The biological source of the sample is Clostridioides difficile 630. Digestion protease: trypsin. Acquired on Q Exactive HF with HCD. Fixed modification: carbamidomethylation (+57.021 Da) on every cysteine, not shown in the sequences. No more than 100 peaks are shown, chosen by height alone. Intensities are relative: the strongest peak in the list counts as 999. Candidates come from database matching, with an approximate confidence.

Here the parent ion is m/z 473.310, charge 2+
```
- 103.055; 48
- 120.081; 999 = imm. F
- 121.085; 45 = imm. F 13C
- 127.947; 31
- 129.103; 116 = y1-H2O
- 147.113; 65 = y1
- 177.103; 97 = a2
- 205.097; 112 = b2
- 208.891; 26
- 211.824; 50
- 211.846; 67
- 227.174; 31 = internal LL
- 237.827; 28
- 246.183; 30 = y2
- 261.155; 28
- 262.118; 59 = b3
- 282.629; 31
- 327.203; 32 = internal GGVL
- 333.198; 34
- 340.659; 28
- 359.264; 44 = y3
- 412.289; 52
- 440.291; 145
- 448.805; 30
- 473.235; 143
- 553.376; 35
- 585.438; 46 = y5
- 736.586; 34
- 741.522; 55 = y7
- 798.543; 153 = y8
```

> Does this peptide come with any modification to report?
No, there is none to report.

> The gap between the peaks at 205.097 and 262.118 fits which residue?
Taking the difference yields 57.021, in agreement with glycine (G), residue mass 57.021.

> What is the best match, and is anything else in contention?
#1 FGGVLLIVK, 0.99

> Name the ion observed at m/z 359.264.
The ion y3 gives the peak at m/z 359.264; it corresponds to the last 3 residues (IVK), charge 1+.